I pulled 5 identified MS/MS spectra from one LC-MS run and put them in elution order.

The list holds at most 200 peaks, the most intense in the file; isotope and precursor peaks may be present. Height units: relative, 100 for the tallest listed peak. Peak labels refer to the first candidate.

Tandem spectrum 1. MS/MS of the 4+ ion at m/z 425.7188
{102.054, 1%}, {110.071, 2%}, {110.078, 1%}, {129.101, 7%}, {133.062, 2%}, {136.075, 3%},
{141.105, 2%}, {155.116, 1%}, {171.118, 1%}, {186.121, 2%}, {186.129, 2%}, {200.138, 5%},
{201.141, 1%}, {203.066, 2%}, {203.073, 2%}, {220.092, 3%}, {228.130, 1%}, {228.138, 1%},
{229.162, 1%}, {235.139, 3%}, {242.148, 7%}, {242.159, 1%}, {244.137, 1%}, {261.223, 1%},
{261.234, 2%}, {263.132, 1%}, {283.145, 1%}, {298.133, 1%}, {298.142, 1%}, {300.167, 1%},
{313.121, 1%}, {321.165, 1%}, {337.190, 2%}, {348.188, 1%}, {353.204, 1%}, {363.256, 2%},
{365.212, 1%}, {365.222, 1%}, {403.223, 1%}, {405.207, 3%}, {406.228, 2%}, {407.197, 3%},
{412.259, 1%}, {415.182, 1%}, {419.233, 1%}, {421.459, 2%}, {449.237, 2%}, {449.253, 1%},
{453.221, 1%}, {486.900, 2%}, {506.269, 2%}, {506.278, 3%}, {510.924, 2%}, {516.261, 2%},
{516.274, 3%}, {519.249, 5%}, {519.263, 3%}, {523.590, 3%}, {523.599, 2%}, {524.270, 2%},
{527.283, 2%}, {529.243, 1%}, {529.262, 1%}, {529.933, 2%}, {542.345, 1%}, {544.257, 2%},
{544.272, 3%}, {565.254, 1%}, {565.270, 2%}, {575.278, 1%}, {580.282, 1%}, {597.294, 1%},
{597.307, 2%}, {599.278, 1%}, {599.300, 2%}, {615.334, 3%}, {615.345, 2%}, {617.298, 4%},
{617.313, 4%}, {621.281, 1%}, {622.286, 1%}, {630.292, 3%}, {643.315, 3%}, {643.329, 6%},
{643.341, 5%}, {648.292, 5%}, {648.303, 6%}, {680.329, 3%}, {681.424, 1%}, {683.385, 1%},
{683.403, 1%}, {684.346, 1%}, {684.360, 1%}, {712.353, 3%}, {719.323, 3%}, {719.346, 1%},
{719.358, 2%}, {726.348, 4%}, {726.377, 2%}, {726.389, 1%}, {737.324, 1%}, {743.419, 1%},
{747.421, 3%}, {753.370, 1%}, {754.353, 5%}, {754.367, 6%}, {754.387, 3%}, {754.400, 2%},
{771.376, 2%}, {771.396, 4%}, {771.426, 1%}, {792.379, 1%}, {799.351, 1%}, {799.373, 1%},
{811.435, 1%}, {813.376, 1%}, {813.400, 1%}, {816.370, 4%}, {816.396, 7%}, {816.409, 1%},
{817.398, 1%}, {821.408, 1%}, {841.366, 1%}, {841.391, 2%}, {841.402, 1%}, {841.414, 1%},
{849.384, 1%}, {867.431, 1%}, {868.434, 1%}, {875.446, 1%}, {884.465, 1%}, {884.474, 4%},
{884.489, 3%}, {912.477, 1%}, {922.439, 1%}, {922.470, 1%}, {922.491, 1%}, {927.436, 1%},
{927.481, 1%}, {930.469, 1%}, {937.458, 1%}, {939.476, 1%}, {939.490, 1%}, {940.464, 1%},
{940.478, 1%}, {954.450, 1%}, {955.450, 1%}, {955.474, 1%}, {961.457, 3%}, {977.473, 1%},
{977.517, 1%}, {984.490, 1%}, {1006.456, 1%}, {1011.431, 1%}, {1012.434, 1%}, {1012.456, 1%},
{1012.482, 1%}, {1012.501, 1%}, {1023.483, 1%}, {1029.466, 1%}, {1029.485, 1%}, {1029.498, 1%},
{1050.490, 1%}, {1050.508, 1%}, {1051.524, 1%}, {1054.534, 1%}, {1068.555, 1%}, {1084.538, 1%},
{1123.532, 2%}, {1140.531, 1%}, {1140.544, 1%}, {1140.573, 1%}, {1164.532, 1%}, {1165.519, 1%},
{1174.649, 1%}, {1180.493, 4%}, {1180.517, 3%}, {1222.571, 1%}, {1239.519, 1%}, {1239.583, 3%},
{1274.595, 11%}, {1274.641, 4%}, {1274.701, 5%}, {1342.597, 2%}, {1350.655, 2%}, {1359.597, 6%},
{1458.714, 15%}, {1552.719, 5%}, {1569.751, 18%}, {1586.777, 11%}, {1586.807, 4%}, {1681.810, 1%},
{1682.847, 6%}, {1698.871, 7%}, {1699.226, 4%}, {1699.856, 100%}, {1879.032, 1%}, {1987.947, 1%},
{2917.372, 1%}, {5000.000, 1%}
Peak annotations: 133.062 y1, 220.092 y2, 348.188 y3, 405.207 y4, 519.249 y5, 648.292 y6, 719.323 y7, 816.396 y8, 1359.597 y12, 680.329 y12^2, 1458.714 y13, 486.900 y13^3, 1586.777 y14, 242.148 b2, 747.421 b6, 884.474 b7, 648.303 b11^2, 203.066 y2-17, 630.292 y6-18, 799.351 y8-17, 1342.597 y12-17, 1569.751 y14-17, 365.212 b6-18^2, 867.431 b7-17, 1164.532 b10-17, 421.459 precursor-17^4, 1699.856 precursor, 298.142 internal PAE, 300.167 internal NGK, 407.197 internal YSR, 506.269 internal VYSR, 544.257 internal YSRH, 597.294 internal PAENGK, 102.054 imm. E, 110.071 imm. H, 136.075 imm. Y, 817.398 y8 iso1, 1165.519 b10-17 iso1
Peptide call: IQVYSRHPAENGKSN
Match probability: 99%
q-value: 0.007 | Protein match: Beta-2-microglobulin (B2M, P61769) | Protein's organism: Homo sapiens | Residues the ladder does not order: Y4-R6

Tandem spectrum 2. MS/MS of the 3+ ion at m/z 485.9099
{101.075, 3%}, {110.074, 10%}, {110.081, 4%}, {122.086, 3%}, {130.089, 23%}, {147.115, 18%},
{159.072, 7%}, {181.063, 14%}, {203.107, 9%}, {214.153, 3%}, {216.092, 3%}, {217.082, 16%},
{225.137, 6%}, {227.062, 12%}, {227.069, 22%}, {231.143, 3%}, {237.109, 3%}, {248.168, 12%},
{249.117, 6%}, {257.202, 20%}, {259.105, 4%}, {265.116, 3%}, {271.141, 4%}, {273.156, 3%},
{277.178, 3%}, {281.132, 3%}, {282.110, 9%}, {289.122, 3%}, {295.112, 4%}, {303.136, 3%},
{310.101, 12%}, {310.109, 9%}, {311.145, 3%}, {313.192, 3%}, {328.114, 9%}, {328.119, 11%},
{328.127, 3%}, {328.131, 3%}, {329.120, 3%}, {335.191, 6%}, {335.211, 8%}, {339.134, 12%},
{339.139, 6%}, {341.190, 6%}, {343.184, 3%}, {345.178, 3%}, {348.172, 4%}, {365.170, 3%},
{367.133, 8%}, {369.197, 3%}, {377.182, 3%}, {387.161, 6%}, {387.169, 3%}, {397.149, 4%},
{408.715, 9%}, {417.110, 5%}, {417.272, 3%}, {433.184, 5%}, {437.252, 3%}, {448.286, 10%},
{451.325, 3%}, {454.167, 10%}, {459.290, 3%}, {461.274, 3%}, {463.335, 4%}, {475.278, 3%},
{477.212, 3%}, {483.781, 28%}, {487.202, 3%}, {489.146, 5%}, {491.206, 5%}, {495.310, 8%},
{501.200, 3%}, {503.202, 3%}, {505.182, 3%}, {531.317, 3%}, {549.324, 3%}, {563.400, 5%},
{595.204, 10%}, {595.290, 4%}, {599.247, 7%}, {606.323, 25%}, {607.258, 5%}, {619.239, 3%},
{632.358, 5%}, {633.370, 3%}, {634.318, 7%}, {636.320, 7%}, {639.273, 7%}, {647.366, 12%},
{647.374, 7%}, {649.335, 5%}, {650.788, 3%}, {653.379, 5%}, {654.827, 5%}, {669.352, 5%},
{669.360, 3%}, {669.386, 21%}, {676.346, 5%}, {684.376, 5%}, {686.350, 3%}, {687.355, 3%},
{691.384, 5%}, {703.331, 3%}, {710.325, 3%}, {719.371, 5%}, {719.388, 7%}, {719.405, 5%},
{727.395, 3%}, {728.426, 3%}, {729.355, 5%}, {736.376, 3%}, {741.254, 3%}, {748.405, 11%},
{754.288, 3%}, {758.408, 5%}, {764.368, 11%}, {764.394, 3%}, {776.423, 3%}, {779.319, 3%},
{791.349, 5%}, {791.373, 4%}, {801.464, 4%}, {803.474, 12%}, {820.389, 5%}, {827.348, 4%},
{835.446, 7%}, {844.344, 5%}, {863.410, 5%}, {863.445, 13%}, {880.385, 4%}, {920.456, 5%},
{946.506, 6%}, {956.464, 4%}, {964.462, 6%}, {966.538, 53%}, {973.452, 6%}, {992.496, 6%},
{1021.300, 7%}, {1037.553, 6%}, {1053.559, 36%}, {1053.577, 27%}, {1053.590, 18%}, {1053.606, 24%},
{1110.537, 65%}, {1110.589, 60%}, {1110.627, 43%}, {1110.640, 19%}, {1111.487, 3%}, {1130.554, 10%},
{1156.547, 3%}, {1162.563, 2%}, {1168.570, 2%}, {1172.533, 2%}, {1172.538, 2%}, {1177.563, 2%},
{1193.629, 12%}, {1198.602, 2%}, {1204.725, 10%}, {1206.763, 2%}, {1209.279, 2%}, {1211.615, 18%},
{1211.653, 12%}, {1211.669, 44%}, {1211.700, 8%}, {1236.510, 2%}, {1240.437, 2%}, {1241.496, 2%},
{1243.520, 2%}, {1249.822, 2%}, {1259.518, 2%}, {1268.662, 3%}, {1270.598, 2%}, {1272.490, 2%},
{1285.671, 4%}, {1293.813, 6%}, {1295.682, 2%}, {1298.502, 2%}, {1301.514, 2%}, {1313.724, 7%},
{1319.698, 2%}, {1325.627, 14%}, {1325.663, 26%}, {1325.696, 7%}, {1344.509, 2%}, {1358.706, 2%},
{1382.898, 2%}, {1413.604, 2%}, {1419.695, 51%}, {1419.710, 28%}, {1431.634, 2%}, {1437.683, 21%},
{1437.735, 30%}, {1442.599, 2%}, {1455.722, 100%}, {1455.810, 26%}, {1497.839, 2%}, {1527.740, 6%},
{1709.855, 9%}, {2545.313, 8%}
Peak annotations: 147.115 y1, 248.168 y2, 335.191 y3, 448.286 y4, 647.374 y6, 803.474 y7, 966.538 y8, 483.781 y8^2, 1053.577 y9, 1110.589 y10, 1211.653 y11, 606.323 y11^2, 880.385 b8, 130.089 y1-17, 231.143 y2-17, 475.278 y8-17^2, 1193.629 y11-18, 654.827 y12-18^2, 227.069 b2-18, 328.114 b3-18, 791.349 b7-18, 217.082 a2, 1455.722 precursor, 313.192 internal AQI
Peptide call: EDTGSYRAQISTK
Match probability: 99%
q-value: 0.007 | Protein match: SLAM family member 6 (SLAMF6, Q96DU3) | Protein's organism: Homo sapiens | Residues the ladder does not order: E1-D2

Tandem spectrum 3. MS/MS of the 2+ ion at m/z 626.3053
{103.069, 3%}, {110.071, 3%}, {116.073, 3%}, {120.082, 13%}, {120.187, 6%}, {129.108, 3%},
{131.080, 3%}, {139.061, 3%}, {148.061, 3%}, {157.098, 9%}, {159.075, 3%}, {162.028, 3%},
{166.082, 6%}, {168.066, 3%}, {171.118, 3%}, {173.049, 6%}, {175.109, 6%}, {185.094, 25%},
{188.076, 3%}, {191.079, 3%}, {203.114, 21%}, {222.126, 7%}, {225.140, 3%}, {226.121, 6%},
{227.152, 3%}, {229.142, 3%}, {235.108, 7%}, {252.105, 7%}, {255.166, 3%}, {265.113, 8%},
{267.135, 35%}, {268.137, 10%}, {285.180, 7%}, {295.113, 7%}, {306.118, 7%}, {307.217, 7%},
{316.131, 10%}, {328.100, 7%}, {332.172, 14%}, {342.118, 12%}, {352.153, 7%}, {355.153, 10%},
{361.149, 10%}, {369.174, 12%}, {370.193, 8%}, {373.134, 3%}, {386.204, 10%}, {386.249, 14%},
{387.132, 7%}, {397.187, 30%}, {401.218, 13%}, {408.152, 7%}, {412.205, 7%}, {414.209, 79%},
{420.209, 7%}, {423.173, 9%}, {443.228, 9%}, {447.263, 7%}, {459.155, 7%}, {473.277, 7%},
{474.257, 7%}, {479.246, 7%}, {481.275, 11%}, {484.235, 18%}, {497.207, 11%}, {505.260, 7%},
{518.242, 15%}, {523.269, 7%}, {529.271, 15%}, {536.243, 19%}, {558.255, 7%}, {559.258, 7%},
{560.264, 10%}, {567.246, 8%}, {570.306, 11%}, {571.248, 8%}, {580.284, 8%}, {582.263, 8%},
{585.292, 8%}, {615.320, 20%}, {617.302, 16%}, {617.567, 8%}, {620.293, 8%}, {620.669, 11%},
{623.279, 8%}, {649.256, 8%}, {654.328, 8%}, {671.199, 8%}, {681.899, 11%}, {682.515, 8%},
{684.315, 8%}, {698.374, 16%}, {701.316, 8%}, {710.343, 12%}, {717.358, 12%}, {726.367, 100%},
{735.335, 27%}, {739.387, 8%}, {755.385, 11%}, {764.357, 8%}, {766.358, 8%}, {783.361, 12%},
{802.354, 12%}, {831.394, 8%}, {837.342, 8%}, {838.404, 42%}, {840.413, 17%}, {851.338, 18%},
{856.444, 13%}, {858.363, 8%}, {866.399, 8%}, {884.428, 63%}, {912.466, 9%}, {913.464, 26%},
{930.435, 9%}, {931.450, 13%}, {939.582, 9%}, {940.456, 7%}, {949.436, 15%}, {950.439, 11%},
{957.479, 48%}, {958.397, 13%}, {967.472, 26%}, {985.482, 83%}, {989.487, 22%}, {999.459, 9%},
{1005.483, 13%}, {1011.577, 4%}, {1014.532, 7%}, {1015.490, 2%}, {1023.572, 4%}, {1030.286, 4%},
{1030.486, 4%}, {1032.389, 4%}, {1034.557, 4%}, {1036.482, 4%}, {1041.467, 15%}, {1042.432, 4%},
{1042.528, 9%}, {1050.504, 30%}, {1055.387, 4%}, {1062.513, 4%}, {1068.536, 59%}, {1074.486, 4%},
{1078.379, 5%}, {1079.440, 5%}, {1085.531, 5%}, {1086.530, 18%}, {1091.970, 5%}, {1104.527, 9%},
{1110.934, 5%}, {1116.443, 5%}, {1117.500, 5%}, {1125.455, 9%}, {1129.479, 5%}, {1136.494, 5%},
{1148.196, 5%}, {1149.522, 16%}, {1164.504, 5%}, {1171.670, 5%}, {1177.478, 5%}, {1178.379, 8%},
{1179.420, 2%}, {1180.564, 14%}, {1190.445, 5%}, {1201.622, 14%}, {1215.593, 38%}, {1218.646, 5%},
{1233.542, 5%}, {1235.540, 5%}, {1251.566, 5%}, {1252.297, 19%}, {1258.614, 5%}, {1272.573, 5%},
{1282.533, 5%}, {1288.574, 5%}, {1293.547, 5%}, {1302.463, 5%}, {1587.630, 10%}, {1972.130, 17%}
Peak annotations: 166.082 y1, 267.135 y2, 654.328 y6, 838.404 y8, 967.472 y9, 285.180 b2, 414.209 b3, 726.367 b6, 783.361 b7, 884.428 b8, 985.482 b9, 1086.530 b10, 949.436 y9-18, 397.187 b3-17, 580.284 b5-18, 766.358 b7-17, 866.399 b8-18, 484.235 b9-18^2, 1068.536 b10-18, 386.204 a3, 698.374 a6, 755.385 a7, 856.444 a8, 957.479 a9, 617.302 precursor-18^2, 120.082 imm. F, 268.137 y2 iso1, 950.439 y9-18 iso1
Peptide call: RQEPSQGTTTF
Match probability: 98%
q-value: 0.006 | Protein match: Immunoglobulin heavy constant alpha 1 (IGHA1, P01876) | Protein's organism: Homo sapiens | Residues the ladder does not order: R1-Q2, P4-S5

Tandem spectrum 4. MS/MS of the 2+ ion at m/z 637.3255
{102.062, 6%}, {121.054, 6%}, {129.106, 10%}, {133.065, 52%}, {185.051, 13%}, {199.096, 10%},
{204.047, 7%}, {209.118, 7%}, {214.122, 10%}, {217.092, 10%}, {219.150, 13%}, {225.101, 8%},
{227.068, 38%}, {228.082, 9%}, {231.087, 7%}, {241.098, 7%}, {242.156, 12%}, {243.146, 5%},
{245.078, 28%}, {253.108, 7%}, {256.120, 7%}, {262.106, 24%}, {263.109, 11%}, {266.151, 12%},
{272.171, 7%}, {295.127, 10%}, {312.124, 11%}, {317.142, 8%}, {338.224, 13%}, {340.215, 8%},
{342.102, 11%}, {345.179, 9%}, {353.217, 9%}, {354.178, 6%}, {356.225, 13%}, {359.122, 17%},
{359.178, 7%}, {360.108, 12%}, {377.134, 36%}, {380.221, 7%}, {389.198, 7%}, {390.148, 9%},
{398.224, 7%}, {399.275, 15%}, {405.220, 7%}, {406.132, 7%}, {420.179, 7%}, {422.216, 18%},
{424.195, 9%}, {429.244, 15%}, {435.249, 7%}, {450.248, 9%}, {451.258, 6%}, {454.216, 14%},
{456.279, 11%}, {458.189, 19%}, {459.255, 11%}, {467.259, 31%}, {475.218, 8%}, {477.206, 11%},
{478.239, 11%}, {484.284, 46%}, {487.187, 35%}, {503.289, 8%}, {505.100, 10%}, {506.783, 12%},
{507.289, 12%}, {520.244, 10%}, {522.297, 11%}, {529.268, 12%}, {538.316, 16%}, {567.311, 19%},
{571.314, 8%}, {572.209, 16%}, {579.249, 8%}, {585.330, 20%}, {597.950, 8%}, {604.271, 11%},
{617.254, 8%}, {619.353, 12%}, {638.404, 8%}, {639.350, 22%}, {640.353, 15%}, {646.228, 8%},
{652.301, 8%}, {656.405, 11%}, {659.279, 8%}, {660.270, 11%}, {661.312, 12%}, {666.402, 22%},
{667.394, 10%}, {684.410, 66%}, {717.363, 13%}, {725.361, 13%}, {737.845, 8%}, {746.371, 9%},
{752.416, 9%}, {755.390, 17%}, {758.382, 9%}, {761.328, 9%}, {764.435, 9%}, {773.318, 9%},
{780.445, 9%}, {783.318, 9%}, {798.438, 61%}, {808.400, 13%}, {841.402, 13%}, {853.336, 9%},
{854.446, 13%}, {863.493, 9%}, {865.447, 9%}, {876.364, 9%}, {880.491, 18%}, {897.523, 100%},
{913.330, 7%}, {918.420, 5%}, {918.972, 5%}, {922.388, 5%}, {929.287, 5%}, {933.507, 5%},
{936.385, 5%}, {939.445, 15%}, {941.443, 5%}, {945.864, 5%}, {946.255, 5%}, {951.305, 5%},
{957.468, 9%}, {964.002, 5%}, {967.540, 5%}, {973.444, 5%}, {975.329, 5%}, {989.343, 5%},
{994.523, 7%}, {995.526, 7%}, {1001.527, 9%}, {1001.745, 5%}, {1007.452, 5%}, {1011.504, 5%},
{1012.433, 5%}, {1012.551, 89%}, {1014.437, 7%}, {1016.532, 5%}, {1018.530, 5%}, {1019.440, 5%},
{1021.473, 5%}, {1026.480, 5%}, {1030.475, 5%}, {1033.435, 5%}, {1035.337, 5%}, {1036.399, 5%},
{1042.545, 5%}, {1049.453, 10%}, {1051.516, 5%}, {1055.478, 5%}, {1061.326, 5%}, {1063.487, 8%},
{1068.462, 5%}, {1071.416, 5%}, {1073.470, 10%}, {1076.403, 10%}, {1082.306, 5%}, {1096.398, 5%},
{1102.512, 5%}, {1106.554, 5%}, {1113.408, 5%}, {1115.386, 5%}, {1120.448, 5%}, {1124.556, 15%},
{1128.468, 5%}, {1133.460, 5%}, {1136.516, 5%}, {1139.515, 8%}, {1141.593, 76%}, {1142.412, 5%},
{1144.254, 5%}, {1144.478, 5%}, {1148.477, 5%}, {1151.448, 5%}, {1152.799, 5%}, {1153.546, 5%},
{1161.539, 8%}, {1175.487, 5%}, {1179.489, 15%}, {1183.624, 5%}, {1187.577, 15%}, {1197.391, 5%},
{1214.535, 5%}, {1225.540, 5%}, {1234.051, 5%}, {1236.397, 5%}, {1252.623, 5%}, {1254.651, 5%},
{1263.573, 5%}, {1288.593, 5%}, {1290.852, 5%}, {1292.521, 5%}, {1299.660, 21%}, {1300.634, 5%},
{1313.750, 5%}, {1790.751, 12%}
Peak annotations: 133.065 y1, 262.106 y2, 377.134 y3, 918.420 y8, 243.146 b2, 356.225 b3, 484.284 b4, 585.330 b5, 684.410 b6, 798.438 b7, 897.523 b8, 1012.551 b9, 506.783 b9^2, 1141.593 b10, 571.314 b10^2, 245.078 y2-17, 359.122 y3-18, 360.108 y3-17, 458.189 y4-18, 773.318 y7-17, 338.224 b3-18, 467.259 b4-17, 666.402 b6-18, 667.394 b6-17, 780.445 b7-18, 880.491 b8-17, 994.523 b9-18, 1124.556 b10-17, 656.405 a6, 214.122 internal VN, 242.156 internal LQ, 507.289 b9^2 iso1, 995.526 b9-18 iso1
Peptide call: KNLQTVNVDEN
Match probability: 99%
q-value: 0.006 | Protein match: Large ribosomal subunit protein eL31 (RPL31, P62899) | Protein's organism: Homo sapiens | Residues the ladder does not order: K1-N2

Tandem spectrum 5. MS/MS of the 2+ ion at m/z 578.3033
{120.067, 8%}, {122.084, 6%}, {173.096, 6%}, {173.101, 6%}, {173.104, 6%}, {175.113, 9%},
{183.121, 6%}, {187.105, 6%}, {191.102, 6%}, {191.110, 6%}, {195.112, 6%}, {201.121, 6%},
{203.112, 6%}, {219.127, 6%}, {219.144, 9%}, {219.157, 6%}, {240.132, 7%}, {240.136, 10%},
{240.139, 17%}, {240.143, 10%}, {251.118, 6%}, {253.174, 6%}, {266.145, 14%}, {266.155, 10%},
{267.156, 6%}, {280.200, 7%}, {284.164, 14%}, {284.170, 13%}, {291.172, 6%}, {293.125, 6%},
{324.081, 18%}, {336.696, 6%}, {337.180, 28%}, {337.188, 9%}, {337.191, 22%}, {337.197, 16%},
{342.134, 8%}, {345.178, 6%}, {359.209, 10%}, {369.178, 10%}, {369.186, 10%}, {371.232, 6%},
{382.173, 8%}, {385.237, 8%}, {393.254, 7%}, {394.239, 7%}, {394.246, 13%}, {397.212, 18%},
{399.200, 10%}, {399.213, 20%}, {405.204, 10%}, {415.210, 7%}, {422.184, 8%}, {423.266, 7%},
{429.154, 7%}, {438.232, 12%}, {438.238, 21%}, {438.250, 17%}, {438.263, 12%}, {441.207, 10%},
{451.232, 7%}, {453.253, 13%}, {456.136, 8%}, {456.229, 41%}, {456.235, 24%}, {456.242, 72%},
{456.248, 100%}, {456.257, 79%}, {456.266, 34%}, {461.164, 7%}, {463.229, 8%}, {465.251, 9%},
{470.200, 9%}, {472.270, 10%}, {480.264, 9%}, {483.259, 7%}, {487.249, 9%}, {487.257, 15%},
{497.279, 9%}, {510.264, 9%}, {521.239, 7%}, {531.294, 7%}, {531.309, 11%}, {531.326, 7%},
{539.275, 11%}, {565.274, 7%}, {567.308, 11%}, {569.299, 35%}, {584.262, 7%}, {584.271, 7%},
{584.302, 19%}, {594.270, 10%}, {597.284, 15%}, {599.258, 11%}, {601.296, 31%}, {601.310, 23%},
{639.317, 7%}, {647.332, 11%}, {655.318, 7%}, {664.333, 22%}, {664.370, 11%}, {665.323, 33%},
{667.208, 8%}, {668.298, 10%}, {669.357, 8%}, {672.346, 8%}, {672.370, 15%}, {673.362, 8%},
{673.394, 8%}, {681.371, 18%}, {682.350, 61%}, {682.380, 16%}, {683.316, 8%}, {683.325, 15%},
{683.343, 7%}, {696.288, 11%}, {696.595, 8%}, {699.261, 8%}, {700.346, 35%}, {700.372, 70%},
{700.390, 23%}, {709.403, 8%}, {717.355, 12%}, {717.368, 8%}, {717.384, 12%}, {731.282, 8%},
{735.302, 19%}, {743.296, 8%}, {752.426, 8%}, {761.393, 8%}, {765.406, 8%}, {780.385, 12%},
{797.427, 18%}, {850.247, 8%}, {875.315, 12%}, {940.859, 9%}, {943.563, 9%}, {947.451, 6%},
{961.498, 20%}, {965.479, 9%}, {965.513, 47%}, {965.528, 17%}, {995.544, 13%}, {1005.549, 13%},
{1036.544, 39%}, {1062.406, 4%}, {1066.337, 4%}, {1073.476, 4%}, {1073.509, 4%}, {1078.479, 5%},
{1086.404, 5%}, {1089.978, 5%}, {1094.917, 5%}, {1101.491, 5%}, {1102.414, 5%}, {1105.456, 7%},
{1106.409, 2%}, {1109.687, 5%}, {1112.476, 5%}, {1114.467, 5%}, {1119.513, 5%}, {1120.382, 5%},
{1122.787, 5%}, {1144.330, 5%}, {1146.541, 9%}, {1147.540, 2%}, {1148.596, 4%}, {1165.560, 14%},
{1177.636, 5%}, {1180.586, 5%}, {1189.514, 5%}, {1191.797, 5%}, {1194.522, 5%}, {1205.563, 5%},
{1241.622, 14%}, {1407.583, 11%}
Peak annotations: 120.067 y1, 191.102 y2, 456.248 y5, 669.357 y7, 203.112 b2, 487.249 b5, 601.296 b6, 700.372 b7, 797.427 b8, 965.513 b10, 1036.544 b11, 173.096 y2-18, 438.232 y5-18, 765.406 y8-18, 284.164 b3-18, 584.271 b6-17, 682.350 b7-18, 683.325 b7-17, 780.385 b8-17, 175.113 a2, 672.370 a7, 569.299 precursor-18^2, 240.136 internal PAA, 266.155 internal PPA, 337.188 internal PPAA, 399.200 internal VANN, 673.362 a7 iso1
Peptide call: TTVANNVPPAAT
Match probability: 85%
Alternative assignments: other (15%)
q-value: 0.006 | Protein match: Drebrin (DBN1, Q16643) | Protein's organism: Homo sapiens | Residues the ladder does not order: V3-N5, P9-A10

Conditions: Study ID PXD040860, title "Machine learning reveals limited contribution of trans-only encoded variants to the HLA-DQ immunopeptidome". Sampled organism(s): Homo sapiens. HLA-DQ affinity purification with SPVL3 antibody from cell pellets, acid elution, offline C18 RP-HPLC fractionation at pH 2 (2-min fractions), with iRT peptides added; nanoLC C18 gradient, TripleTOF 5600, positive mode IDA with CID. Peptides analyzed as is, no protease digest. Run on TripleTOF 5600.